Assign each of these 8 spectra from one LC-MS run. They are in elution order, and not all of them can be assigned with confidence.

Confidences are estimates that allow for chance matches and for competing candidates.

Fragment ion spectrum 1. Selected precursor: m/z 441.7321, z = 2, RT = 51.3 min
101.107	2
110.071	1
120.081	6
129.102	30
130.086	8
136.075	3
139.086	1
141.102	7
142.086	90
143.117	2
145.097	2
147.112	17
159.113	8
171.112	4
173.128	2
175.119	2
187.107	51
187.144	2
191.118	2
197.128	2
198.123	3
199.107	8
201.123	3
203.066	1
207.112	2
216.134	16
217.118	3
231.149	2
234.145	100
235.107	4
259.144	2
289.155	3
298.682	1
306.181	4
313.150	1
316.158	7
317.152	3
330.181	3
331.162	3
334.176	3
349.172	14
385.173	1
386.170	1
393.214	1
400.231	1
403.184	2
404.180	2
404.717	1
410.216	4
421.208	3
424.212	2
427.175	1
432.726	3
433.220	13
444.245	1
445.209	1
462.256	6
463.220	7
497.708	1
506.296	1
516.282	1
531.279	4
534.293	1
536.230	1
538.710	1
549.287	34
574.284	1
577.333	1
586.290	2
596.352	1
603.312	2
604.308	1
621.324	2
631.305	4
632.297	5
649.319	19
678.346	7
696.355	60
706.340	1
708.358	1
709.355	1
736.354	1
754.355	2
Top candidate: K(+58.01)FSLDSK
ID confidence: 0.75
Not ruled out: something else (0.25)
Annotation: 101.107 = imm K; 120.081 = imm F; 129.102 = y1-18; 130.086 = y1-17; 147.112 = y1; 159.113 = a1; 173.128 = internal SL-28; 201.123 = internal SL; 203.066 = internal DS; 207.112 = internal FS-28; 216.134 = y2-18; 217.118 = y2-17; 234.145 = y2; 235.107 = internal FS; 306.181 = a2; 316.158 = b5-18^2+; 317.152 = b2-17; 331.162 = y3-18; 334.176 = b2; 349.172 = y3; 393.214 = a3; 403.184 = internal SLDS; 404.180 = b3-17; 421.208 = b3; 432.726 = p-18^2+; 433.220 = p-17^2+; 444.245 = y4-18; 462.256 = y4; 463.220 = internal FSLD; 506.296 = a4; 516.282 = b4-18; 531.279 = y5-18; 534.293 = b4; 549.287 = y5; 621.324 = a5; 631.305 = b5-18; 632.297 = b5-17; 649.319 = b5; 678.346 = y6-18; 696.355 = y6; 708.358 = a6; 736.354 = b6

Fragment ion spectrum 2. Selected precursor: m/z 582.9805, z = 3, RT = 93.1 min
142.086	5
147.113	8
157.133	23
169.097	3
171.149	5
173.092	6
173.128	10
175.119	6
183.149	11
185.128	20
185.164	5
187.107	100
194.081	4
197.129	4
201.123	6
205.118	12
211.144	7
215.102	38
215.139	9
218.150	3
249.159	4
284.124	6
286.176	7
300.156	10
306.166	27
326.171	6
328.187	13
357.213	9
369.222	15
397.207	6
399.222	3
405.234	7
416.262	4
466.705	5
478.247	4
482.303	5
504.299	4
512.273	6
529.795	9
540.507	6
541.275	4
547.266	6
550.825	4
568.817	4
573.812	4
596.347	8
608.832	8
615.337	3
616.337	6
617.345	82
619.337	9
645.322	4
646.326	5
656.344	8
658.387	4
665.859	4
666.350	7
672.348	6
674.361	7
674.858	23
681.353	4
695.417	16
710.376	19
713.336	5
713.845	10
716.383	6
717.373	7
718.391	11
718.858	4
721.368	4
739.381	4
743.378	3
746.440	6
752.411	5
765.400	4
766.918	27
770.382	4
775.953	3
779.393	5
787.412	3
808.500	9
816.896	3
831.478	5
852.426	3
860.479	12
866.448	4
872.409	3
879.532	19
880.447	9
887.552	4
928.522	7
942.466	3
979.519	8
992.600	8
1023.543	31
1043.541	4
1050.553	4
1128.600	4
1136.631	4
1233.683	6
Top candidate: no reliable match

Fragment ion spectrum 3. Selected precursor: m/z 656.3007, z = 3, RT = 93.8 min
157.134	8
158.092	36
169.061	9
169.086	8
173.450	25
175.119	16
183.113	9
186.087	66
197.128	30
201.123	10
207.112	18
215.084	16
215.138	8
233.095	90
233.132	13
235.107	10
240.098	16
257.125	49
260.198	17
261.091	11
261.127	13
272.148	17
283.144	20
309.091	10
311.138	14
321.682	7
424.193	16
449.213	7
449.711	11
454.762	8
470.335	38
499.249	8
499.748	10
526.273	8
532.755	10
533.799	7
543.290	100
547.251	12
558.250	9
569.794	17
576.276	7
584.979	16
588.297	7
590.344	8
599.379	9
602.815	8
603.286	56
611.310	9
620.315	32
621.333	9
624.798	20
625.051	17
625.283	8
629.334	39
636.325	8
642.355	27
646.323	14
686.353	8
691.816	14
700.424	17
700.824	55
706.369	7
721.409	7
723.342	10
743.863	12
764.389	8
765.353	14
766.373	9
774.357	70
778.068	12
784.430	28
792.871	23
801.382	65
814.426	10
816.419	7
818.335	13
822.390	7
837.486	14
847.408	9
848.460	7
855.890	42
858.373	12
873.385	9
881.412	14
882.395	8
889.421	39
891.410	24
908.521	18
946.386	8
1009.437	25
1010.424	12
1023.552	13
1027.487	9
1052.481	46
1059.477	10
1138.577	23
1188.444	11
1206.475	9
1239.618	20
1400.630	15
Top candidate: NAAYFC[+58.0055]TN[+0.9840]DAHTEPLLK
ID confidence: 0.90
Not ruled out: none close
Annotation: 158.092 = a2; 169.061 = b2-17; 186.087 = b2; 240.098 = b3-17; 257.125 = b3; 260.198 = y2; 454.762 = y8^2+; 470.335 = y4; 569.794 = y10^2+; 599.379 = y5; 611.310 = y11-18^2+; 620.315 = y11^2+; 691.816 = y12-18^2+; 700.424 = y6; 700.824 = y12^2+; 765.353 = y13-18^2+; 774.357 = y13^2+; 837.486 = y7; 855.890 = y14^2+; 882.395 = y15-18^2+; 891.410 = y15^2+; 908.521 = y8; 1023.552 = y9; 1138.577 = y10; 1239.618 = y11; 1400.630 = y12

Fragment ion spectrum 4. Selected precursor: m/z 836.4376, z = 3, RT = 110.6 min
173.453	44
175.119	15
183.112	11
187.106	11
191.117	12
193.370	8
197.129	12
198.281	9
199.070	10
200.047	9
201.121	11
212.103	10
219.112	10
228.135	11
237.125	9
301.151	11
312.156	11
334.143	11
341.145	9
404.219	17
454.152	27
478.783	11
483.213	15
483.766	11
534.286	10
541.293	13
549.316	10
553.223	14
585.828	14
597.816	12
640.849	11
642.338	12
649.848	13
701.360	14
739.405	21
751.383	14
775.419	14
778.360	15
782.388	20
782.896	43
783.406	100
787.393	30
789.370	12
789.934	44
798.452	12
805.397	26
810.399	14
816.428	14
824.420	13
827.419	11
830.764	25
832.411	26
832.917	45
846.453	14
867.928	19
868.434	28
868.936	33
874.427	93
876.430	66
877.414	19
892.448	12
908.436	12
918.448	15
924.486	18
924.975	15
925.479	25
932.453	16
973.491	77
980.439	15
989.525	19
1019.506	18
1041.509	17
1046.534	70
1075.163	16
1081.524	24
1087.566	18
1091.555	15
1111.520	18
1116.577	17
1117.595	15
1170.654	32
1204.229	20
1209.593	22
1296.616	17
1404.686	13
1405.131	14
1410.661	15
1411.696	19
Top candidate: RIDK(+58.01)INSVLNSYGIASIEEAEK
ID confidence: 0.35
Not ruled out: something else (0.65)
Annotation: 301.151 = internal NSV; 483.766 = b8-18^2+; 549.316 = b9^2+; 597.816 = b10-17^2+; 640.849 = b11-18^2+; 649.848 = b11^2+; 751.383 = b13-17^2+; 787.393 = y7-18; 798.452 = b6; 805.397 = y7; 816.428 = b14^2+; 830.764 = p-17^3+; 876.430 = y8; 989.525 = y9; 1046.534 = y10; 1116.577 = b20^2+; 1209.593 = y11; 1296.616 = y12; 1410.661 = y13

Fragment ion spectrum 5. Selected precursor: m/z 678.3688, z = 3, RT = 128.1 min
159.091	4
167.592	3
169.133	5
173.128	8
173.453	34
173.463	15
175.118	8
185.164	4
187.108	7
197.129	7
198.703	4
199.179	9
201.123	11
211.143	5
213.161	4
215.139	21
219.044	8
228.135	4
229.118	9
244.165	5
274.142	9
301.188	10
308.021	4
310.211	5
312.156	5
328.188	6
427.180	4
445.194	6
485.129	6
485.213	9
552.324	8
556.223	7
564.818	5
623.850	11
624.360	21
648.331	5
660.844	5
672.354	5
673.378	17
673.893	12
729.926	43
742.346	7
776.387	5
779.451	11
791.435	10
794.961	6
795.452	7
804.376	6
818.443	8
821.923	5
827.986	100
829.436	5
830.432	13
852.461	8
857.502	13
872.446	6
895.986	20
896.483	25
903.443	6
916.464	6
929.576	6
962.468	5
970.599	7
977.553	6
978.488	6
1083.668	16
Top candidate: ELSDELVAAKK(+58.01)ELFNLR
ID confidence: 0.65
Not ruled out: ELSDELVAAK(+58.01)KELFNLR (0.05); something else (0.30)
Annotation (first sequence): 175.118 = y1; 215.139 = a2; 312.156 = b3-18; 427.180 = b4-18; 445.194 = b4; 556.223 = b5-18; 624.360 = y10^2+; 672.354 = p-18^3+; 673.893 = y11^2+; 791.435 = y6; 794.961 = y13^2+; 852.461 = y14^2+; 895.986 = y15^2+; 896.483 = y15^2+ isotope; 977.553 = y7

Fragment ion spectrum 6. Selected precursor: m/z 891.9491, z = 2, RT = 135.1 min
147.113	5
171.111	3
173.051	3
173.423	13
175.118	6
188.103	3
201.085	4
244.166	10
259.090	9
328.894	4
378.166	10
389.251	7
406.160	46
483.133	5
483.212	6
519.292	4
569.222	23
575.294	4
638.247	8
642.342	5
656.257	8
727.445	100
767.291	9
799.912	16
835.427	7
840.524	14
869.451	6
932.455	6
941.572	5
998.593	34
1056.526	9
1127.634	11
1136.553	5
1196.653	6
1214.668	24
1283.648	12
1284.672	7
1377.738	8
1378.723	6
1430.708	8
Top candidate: (+27.99)-TEFYSEGTIPLQTLR
ID confidence: 0.85
Not ruled out: something else (0.15)
Modified residues: formylation on the N-terminus
Stretches of unproven order: T1-E2, P10-Q12, T13-L14
Annotation: 175.118 = y1; 259.090 = b2; 378.166 = a3; 389.251 = y3; 406.160 = b3; 569.222 = b4; 638.247 = b5-18; 656.257 = b5; 727.445 = y6; 767.291 = b6-18; 840.524 = y7; 941.572 = y8; 998.593 = y9; 1127.634 = y10; 1196.653 = y11-18; 1214.668 = y11; 1377.738 = y12

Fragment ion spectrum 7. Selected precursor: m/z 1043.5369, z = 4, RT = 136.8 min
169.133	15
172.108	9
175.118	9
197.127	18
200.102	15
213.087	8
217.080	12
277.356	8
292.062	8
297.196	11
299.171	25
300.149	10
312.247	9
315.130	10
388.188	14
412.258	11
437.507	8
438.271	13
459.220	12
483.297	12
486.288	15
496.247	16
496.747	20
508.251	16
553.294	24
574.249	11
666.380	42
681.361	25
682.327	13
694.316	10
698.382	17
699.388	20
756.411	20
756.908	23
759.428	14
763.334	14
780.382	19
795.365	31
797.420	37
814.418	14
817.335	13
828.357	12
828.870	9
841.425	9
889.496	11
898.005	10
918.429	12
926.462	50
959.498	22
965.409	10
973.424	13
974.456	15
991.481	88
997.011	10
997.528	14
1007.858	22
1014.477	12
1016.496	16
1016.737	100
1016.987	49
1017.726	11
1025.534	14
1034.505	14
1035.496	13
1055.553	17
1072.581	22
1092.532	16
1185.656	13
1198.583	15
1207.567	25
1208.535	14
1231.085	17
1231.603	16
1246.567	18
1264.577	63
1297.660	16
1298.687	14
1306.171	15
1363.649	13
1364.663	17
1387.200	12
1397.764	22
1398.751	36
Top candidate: QAVIANTPYVQIQVLRPDTTWTDPVVGDTPVTADEGFR as its M+1 isotope
ID confidence: 0.90
Not ruled out: none close
Modified residues: none
Stretches of unproven order: Q1-A2, N6-T7, P8-R16, P17-D23, P24-V25, P30-V31, A33-D34, E35-F37
Annotation: 172.108 = a2; 175.118 = y1; 200.102 = b2; 299.171 = b3; 412.258 = b4; 483.297 = b5; 496.247 = y9^2+; 496.747 = y9^2+ isotope; 508.251 = y4; 681.361 = b7-17; 682.327 = y13^2+; 694.316 = y6; 698.382 = b7; 699.388 = b7 isotope; 780.382 = y15^2+; 795.365 = y7; 889.496 = b16-17^2+; 898.005 = b16^2+; 974.456 = y9-17; 991.481 = y9; 1092.532 = y10; 1207.567 = y11; 1246.567 = y12-18; 1264.577 = y12; 1297.660 = b23-17^2+; 1306.171 = b23^2+; 1363.649 = y13; 1364.663 = y13 isotope

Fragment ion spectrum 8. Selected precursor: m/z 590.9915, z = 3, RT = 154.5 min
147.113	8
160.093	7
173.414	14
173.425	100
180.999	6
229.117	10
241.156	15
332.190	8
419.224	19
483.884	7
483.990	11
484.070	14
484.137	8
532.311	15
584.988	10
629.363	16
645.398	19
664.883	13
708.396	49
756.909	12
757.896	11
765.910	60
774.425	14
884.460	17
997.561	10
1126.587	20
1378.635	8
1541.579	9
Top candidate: (+27.99)-VLDSAVRDLEIISGQK
ID confidence: 0.70
Not ruled out: something else (0.30)
Annotation: 147.113 = y1; 229.117 = internal LD; 241.156 = b2; 332.190 = y3; 419.224 = y4; 532.311 = y5; 584.988 = p-18^3+; 629.363 = y11^2+; 645.398 = y6; 664.883 = y12^2+; 708.396 = y13^2+; 756.909 = y14-18^2+; 765.910 = y14^2+; 774.425 = y7; 884.460 = b8; 1126.587 = b10

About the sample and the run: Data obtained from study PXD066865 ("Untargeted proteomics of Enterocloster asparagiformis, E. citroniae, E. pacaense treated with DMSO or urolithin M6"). The proteins had been digested by trypsin. Mass spectrometer used: Orbitrap Fusion.